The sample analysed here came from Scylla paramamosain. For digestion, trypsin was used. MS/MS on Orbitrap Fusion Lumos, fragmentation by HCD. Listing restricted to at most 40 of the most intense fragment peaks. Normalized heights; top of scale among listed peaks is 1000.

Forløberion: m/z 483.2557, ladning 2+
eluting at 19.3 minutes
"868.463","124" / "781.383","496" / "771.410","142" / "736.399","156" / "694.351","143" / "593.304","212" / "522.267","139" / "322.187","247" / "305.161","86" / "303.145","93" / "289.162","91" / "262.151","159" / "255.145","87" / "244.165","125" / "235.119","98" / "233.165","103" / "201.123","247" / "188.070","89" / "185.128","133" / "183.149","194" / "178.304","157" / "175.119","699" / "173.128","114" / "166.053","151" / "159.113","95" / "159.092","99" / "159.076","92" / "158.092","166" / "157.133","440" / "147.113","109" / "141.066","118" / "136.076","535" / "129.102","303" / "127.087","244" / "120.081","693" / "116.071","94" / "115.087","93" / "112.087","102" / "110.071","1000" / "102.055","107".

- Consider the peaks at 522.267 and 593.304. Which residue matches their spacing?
  The spacing of 71.037 matches alanine (A), whose residue mass is 71.037.

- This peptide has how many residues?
  9 residues in total.

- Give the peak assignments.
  {"imm E": 102.055, "imm R-NH3": 112.087, "imm F": 120.081, "a2": 157.133, "y1-NH3": 158.092, "int LS-CO": 173.128, "y1": 175.119, "b2": 185.128, "int LS": 201.123, "a3": 244.165, "y2-NH3": 305.161, "y2": 322.187, "y4": 522.267, "y5": 593.304, "y6": 694.351, "y7": 781.383}

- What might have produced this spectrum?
  ALSTAAEFR
Chance of being right: 99%

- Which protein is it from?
  Transcriptional activator protein Pur-alpha (O3P69_001108, A0AAW0UP00), residues 318 to 326.

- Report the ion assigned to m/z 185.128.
  At m/z 185.128 the ion is b2, which denotes the first 2 residues (AL), charge 1+.

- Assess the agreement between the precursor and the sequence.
  That is an error of -1.0 ppm, since the calculated m/z is 483.2562.

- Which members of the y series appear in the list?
  y1, y2, y4, y5, y6 and y7.